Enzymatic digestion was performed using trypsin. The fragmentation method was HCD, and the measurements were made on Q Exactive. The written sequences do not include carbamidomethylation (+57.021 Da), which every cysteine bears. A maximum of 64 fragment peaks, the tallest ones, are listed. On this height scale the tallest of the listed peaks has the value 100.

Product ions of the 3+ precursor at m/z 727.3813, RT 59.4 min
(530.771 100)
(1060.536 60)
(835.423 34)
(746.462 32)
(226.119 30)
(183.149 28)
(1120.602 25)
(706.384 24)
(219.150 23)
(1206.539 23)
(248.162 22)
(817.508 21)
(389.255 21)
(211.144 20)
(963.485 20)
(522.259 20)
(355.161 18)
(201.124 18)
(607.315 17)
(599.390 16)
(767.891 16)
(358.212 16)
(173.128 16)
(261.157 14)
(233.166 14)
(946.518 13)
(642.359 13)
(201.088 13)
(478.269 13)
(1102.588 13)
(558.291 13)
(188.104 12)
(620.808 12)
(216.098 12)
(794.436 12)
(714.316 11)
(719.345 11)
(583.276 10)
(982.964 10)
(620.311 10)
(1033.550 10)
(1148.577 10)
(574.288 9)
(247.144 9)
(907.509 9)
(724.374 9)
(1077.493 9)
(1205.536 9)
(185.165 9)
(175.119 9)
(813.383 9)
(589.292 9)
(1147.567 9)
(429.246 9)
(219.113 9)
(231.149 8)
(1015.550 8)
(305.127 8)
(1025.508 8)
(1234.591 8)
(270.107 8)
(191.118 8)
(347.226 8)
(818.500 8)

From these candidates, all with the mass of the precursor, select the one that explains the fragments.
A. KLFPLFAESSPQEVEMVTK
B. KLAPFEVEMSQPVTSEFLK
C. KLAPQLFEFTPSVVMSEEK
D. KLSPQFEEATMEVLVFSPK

Answer: A
The number of matched b and y ions is 17 for A, 1 for B, 0 for C and 1 for D.

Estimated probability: 0.99
Peak identities:
- 173.128: int(VT-CO)
- 183.149: int(PL-CO)
- 191.118: int(FA-CO)
- 201.088: int(AE)
- 201.124: int(VT)
- 211.144: int(PL)
- 219.113: int(FA)
- 226.119: int(PQ)
- 248.162: y_2
- 347.226: y_3
- 355.161: int(PQE)
- 358.212: int(LFP)
- 389.255: b_3
- 478.269: y_4
- 522.259: y_9-NH3 2+
- 530.771: y_9 2+
- 558.291: int(PLFAE)
- 574.288: y_10 2+
- 583.276: int(PQEVE)
- 589.292: y_5-H2O
- 599.390: b_5
- 607.315: y_5
- 706.384: y_6
- 714.316: int(PQEVEM)
- 746.462: b_6
- 817.508: b_7
- 835.423: y_7
- 963.485: y_8
- 1015.550: b_9-H2O
- 1060.536: y_9
- 1102.588: b_10-H2O
- 1120.602: b_10
- 1147.567: y_10
- 1148.577: y_10 iso1
- 1234.591: y_11